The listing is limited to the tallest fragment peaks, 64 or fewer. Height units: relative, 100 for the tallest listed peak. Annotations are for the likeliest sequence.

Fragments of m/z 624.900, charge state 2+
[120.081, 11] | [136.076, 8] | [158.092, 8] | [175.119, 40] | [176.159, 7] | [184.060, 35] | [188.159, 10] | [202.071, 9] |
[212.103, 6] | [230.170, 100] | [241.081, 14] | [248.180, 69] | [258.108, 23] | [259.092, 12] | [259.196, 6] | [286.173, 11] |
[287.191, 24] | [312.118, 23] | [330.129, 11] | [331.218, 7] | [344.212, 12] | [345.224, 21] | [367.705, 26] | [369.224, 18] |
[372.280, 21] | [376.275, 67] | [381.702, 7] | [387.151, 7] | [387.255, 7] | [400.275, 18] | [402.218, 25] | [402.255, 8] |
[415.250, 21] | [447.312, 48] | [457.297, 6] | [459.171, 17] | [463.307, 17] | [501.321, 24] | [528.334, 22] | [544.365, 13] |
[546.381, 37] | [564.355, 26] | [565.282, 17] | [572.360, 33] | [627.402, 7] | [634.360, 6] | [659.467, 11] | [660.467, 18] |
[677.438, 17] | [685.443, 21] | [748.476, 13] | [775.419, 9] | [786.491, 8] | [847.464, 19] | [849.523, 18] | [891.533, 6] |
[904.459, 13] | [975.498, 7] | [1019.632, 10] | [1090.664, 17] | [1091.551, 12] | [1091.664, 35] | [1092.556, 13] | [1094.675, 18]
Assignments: y1 = 376.275; y2 = 463.307; y3 = 564.355; y4 = 677.438; y5 = 748.476; y6 = 849.523; b1 = 287.191; b2 = 400.275; b3 = 501.321; b4 = 572.360; b5 = 685.443; b6 = 786.491; a1 = 259.196; a2 = 372.280; a4 = 544.365; tag ion = 230.170
Candidate peptides: {"[TMT6plex]-GITALTSK[TMT6plex]": "99%"}
Mods: a TMT 6/10/11-plex tag on the N-terminus and a TMT 6/10/11-plex tag on K8 | Calculated monoisotopic mass: 1247.7855 Da | Cleavages seen: 7 of 7 | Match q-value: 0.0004 | Taxon: Homo sapiens
Another precursor seems to contribute: [TMT6plex]-GDYPLEAVR, 2+, precursor 624.84. Ions: y1 = 175.119; y3 = 345.224; b2 = 402.218; b3 = 565.282; b5 = 775.419; y7 = 847.464; b6 = 904.459; b7 = 975.498

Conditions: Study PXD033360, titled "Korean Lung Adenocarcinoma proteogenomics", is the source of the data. Sample species: Homo sapiens. Recorded for this sample: material: lung tissue; clinical group: never-smoker lung adenocarcinoma without EGFR or ALK alteration; extract: tryptic peptides, high-pH reversed-phase fraction, global proteome; fraction: 22. Proteolytic enzyme: trypsin. Instrument: Q Exactive, HCD.